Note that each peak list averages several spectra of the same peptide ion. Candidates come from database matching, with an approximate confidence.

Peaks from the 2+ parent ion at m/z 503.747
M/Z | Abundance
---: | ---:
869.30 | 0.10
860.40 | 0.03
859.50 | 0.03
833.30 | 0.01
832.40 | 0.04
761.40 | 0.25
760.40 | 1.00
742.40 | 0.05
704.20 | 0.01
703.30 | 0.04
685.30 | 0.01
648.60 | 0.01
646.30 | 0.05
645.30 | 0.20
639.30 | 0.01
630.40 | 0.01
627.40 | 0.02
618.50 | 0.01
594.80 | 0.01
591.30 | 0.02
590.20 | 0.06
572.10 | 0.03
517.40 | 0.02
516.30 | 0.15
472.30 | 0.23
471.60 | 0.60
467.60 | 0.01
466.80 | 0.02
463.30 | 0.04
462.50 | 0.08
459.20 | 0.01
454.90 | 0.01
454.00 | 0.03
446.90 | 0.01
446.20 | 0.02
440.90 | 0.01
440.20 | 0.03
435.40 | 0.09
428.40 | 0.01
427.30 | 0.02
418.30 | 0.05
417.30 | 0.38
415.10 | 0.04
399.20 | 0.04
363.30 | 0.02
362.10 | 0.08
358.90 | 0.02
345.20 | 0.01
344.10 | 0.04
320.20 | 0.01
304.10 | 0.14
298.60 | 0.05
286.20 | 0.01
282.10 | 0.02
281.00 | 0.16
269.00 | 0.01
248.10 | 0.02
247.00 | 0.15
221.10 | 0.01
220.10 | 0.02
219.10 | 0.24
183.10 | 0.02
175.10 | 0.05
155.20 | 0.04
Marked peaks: 175.10 (y_1 +R); 304.10 (y_2 +E); 417.30 (y_3 +L); 516.30 (y_4 +V); 645.30 (y_5 +E); 760.40 (y_6 +D); 859.50 (y_7 +V); 247.00 (b_2 +M(ox)V); 362.10 (b_3 +D); 590.20 (b_5 +EV); 703.30 (b_6 +L); 832.40 (b_7 +E); 399.20 (y_3-H2O); 627.40 (y_5-H2O); 742.40 (y_6-H2O); 344.10 (b_3-H2O); 219.10 (a_2); 363.30 (b_3 isotope); 418.30 (y_3 isotope); 517.40 (y_4 isotope); 591.30 (b_5 isotope); 646.30 (y_5 isotope); 704.20 (b_6 isotope); 761.40 (y_6 isotope); 833.30 (b_7 isotope)
Rank 1: M(ox)VDEVLER
Conf.: confident
Modifications: oxidation on M1
Formula: C41H71N11O16S
Theoretical neutral mass: 1005.4801 Da
Backbone bonds with an ion: 7 of 7
Taxon: Schizosaccharomyces pombe

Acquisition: Sample source (organism): Schizosaccharomyces pombe. Fragment ions were generated by CID. MS2 resolution: low (0.5 m/z tolerance).